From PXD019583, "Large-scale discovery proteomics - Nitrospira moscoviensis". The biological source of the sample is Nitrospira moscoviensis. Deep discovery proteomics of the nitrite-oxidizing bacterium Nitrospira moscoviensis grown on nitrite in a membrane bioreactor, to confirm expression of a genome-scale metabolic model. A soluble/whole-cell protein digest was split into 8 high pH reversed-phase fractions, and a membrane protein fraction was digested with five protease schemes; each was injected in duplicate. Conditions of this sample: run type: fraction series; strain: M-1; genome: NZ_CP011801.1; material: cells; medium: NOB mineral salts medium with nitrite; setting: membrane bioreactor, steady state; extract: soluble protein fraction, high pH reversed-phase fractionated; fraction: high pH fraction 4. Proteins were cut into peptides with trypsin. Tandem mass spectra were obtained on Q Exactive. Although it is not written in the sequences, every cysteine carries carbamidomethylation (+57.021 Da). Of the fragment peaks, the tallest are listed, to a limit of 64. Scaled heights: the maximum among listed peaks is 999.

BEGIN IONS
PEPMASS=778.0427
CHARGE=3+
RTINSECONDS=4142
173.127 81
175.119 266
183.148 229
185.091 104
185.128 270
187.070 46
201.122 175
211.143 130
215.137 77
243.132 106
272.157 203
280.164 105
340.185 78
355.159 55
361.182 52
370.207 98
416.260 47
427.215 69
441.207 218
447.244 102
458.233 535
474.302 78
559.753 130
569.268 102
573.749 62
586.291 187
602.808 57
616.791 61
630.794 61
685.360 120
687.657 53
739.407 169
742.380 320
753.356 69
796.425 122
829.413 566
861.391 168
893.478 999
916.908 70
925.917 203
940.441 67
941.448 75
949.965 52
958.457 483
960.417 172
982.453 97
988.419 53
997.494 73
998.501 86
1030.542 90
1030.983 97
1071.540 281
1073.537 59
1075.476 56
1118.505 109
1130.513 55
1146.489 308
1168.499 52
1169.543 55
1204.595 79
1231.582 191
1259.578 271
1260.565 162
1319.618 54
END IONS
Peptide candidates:
1. ALSPLESEWDSSHPGPPEQLR | confident
Modifications: none
Matched intensity: 36%
Cleavages seen: 14 of 20
Protein's organism: Nitrospira moscoviensis
Residues whose order the peaks leave open: A1-L2, S7-E8, P16-E18, Q19-L20
Annotation: 893.478 (y8) | 185.128 (b2) | 175.119 (y1) | 925.917 (y16^2) | 272.157 (b3) | 739.407 (y6) | 861.391 (y15^2) | 796.425 (y7) | 447.244 (y8^2) | 370.207 (y6^2) | 1030.983 (y18^2) | 982.453 (y17^2) | 1030.542 (y9) | 1204.595 (y11) | 340.185 (internal PLE) | 916.908 (y16-18^2) | 427.215 (internal SPLE) | 753.356 (y13^2) | 602.808 (y11^2) | 355.159 (internal PEQ) | 1319.618 (y12) | 687.657 (y18^3) | 416.260 (y3)